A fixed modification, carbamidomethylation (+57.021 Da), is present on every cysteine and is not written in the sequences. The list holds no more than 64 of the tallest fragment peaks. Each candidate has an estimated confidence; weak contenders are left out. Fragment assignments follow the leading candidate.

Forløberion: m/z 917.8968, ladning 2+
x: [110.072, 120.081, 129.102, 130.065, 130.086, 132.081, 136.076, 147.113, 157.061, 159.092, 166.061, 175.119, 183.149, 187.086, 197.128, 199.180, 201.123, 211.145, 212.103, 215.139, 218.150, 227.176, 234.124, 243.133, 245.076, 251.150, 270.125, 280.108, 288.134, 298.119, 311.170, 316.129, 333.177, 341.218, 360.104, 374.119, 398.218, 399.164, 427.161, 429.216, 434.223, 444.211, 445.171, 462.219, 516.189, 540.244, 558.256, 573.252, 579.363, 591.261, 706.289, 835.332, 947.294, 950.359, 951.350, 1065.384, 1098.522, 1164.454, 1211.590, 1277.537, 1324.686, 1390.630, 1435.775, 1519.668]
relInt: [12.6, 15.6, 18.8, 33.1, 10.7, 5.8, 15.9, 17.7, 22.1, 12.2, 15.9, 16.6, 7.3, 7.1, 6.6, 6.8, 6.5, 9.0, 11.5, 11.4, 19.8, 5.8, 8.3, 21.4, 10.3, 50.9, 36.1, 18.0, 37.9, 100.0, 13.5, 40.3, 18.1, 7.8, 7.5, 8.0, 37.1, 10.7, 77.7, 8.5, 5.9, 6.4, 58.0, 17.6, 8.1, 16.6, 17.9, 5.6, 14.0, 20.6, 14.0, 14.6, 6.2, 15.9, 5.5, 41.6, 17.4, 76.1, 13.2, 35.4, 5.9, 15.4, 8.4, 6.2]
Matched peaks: 129.102 y(1)-18, 130.086 y(1)-17, 147.113 y(1), 159.092 Imm-W, 199.180 LI-28 internal, 201.123 y(2)-17, 215.139 EL-28 internal, 218.150 y(2), 227.176 LI internal, 243.133 EL internal, 245.076 DE internal, 288.134 a(2), 298.119 b(2)-18, 316.129 b(2), 333.177 y(3), 360.104 DDE internal, 374.119 EDE internal, 427.161 b(3)-18, 429.216 WEL internal, 444.211 y(4)-18, 445.171 b(3), 462.219 y(4), 540.244 b(4)-18, 558.256 b(4), 573.252 y(5)-18, 591.261 y(5), 706.289 y(6), 835.332 y(7), 950.359 y(8), 1065.384 y(9), 1164.454 y(10), 1277.537 y(11), 1390.630 y(12), 1519.668 y(13)
Proposed peptide: EWELIVDDEDEEDAK - secure
Modifications: none
Monoisotopic mass: 1833.7792 Da
Precursor error: -0.1 ppm
Explained intensity: 64%
Backbone bonds with an ion: 13 of 14
Residues the ladder does not order: E1-W2

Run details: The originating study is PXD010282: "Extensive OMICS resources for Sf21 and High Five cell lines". Species listed for the study: Spodoptera frugiperda and Trichoplusia ni. Recorded for this sample: strain: Sf21; material: cells; extract: tryptic peptides, high pH reversed-phase prefractionated; method: MaxQuant Andromeda peak list, HCD FTMS. Proteolysis: trypsin. The peak lists were processed by MaxQuant, which moves fragments of known charge to their 1+ m/z.